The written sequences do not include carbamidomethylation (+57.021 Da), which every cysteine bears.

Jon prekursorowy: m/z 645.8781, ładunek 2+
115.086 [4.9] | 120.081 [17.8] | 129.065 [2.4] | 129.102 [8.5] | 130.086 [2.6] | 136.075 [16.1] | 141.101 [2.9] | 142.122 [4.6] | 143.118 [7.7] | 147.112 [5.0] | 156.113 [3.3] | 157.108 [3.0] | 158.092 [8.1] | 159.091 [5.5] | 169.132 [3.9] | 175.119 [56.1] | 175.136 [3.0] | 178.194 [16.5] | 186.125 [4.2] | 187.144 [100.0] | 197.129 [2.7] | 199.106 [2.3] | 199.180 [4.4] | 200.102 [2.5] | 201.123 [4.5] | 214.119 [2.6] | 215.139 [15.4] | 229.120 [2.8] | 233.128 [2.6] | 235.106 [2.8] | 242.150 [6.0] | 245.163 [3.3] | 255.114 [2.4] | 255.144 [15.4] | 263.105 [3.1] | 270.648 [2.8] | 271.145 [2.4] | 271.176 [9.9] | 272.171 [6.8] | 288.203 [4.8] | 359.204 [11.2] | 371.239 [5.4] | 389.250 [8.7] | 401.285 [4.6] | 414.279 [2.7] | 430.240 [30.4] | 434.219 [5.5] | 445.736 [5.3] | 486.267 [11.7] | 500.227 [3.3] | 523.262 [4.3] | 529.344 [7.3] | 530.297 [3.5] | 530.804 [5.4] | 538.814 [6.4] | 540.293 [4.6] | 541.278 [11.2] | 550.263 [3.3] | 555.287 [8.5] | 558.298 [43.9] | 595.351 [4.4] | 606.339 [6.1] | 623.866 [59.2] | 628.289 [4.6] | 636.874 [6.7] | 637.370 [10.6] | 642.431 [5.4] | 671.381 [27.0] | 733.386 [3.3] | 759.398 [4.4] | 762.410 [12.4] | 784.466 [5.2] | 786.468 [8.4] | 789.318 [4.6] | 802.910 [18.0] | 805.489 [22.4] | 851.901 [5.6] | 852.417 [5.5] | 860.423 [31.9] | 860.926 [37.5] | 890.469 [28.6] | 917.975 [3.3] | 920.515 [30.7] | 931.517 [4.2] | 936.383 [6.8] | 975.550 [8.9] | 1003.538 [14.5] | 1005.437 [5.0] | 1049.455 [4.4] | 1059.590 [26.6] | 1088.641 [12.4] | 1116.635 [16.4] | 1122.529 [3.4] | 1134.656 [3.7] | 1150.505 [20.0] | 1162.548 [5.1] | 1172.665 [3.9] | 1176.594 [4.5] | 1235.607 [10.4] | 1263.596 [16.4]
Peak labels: 136.075 Imm-Y | 157.108 y1-H2O | 158.092 y1-NH3 | 175.119 y1 | 187.144 a2 | 197.129 b2-H2O | 215.139 b2 | 242.150 internal LQ | 271.176 y2-NH3 | 288.203 y2 | 371.239 b3 | 401.285 y3 | 445.736 b7(2+) | 486.267 b4 | 529.344 y4 | 530.297 y8-NH3(2+) | 538.814 y8(2+) | 595.351 y9(2+) | 636.874 prec-H2O(2+) | 637.370 prec-NH3(2+) | 642.431 y5 | 762.410 b6 | 805.489 y6 | 890.469 b7 | 920.515 y7 | 1003.538 b8 | 1059.590 y8-NH3 | 1088.641 a9 | 1116.635 b9 | 1172.665 y9-NH3
ID: TLRDYLQLLR
Estimated confidence: confident, 99%
Molecular formula: C58H99N17O16; Calculated monoisotopic mass: 1289.7456 Da; Matched intensity: 43%; Bonds covered: 9 of 9; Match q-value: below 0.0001; Source protein: SLC35A4 upstream open reading frame protein (SLC35A4, L0R6Q1); Taxon: Homo sapiens; Observed mass: 1289.742 Da; Order taken from the database: none

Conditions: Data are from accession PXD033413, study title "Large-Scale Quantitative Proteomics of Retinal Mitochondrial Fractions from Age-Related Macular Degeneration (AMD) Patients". Sample origin: Homo sapiens. Conditions of this sample: material: retinal pigment epithelium, organelle-enriched fraction; clinical group: early AMD (Minnesota Grading System stage 2). The enzyme used for digestion was trypsin. Measured on Orbitrap Fusion Lumos.